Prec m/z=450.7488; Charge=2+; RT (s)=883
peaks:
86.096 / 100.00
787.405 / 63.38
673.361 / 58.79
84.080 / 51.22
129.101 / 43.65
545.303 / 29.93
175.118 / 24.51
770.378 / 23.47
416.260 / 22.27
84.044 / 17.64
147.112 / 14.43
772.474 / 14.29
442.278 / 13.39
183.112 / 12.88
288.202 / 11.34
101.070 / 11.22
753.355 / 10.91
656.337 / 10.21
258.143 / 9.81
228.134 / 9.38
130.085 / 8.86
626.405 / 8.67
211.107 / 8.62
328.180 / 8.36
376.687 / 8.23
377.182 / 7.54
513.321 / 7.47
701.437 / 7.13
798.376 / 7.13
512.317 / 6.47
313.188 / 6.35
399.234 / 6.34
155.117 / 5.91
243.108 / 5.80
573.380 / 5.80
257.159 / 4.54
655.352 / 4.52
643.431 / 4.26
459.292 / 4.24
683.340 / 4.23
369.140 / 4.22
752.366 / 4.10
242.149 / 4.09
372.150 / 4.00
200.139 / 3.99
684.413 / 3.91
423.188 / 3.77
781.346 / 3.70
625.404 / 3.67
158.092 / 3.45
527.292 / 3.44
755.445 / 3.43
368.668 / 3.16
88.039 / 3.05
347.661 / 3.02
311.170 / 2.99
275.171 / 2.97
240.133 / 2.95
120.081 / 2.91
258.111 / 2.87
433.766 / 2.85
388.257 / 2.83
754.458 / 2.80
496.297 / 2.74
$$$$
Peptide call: INQEQIR
ID confidence: confident
PTMs: none; Elemental formula: C37H65N13O13; Intensity explained: 57%; Measured neutral mass: 899.483 Da; Residues the ladder does not order: none
Peaks accounted for:
86.096,immonium L/I
787.405,y6+
673.361,y5+
545.303,y4+
175.118,y1+
770.378,y6-NH3+
416.260,y3+
84.044,immonium E-H2O
288.202,y2+
101.070,immonium Q
656.337,y5-NH3+
228.134,b2+
211.107,b2-NH3+
328.180,y5-H2O++
399.234,y3-NH3+
243.108,internal-NQ
655.352,y5-H2O+
242.149,internal-QI
372.150,internal-NQE
200.139,a2+
158.092,y1-NH3+
527.292,y4-H2O+
Probably mixed in: KAQLALQK (2+, m/z 450.29): y1+ 147.112, y2+ 275.171, y3+ 388.257, y4+ 459.292, b5+ 512.317, b6+ 625.404

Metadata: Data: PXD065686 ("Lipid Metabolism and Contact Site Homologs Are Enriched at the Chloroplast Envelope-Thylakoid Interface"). The sample derives from Lathyrus oleraceus. Proteins were digested with trypsin. The measurements were made on Orbitrap Eclipse.